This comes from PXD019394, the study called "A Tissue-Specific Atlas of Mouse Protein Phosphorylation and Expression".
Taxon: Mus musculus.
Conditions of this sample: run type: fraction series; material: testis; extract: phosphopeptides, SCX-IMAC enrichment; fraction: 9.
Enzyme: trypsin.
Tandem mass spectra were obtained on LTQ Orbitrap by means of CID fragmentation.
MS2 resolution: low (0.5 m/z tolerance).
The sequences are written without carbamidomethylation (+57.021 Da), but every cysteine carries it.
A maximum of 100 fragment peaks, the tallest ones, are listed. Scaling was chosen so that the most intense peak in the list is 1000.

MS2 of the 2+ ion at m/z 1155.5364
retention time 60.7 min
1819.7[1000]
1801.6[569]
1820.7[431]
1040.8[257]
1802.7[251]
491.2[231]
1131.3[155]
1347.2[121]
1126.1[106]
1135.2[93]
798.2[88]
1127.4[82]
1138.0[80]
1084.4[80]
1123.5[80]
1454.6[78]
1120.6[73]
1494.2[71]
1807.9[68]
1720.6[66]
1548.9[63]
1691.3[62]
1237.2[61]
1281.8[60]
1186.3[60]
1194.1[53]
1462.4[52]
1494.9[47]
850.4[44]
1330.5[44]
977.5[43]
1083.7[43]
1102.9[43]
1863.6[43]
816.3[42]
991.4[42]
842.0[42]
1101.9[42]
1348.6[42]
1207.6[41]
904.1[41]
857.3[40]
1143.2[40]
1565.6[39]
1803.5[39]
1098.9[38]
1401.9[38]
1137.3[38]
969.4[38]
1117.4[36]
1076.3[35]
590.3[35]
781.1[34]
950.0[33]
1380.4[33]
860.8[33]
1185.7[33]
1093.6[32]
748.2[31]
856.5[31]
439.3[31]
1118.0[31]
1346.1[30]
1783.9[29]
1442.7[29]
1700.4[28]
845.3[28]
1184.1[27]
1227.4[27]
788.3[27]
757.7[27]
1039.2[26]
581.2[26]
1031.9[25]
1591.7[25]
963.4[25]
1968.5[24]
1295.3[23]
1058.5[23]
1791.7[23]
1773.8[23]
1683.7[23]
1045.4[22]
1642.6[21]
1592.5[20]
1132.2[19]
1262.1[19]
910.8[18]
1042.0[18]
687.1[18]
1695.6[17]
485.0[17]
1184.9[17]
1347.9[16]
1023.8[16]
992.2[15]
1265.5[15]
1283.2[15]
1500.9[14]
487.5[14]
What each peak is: b15 1819.7, b15-H2O 1801.6, b15 M+1 1820.7, b17^2+ 1040.8, y4 491.2, y11 1347.2, b9 1126.1, b7-H2O 798.2, b12 1454.6, b14 1720.6, y11-NH3 1330.5, b7 816.3, y13 1565.6, y8 969.4, y5 590.3, b10 1227.4, a7 788.3, b13 1591.7, b8 963.4, a15 1791.7, b4-H2O 485.0
Match: EPFELEAFYTNLHEVPYPD (prob. 99%)
Modifications: none
Chemical formula: C109H148N22O34
Mass error: +2.3 ppm
Precursor neutral mass: 2309.058 Da
Residues the ladder does not order: E1-E6, P16-Y17, P18-D19